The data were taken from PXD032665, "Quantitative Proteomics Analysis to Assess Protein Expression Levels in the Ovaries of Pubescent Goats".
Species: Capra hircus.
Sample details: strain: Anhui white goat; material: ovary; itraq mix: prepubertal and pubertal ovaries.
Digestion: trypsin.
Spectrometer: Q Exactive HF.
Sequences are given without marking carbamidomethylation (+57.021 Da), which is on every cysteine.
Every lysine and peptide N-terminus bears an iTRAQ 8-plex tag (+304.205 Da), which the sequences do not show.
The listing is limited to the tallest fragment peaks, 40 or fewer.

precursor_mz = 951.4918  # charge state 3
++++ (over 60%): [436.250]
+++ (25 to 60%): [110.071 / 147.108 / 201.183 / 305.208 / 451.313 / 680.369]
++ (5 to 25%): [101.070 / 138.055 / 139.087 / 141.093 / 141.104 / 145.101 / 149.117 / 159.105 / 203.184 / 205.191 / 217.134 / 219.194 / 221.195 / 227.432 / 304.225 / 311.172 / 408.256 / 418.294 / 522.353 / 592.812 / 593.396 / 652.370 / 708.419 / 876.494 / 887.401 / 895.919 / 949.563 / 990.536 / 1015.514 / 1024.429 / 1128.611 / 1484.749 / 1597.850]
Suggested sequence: MPFPVNHGTSSEDSLLQDAAK, 99%
Error: -3.5 ppm; Cleavages seen: 11 of 20; Precursor neutral mass: 2851.454 Da; Stretches of unproven order: P2-F3, P4-V5, H7-G8, T9-S14, L16-Q17
Interpreted peaks:
b1 436.25
Imm-H 110.07
y1 451.31
b3 680.37
a1 408.26
y3 593.40
y2 522.35
PVN internal 311.17
y4 708.42
b6 990.54
b5 876.49
b14++ 895.92
b8++ 592.81
b14-NH3++ 887.40
Imm-Q 101.07
a3 652.37
y6 949.56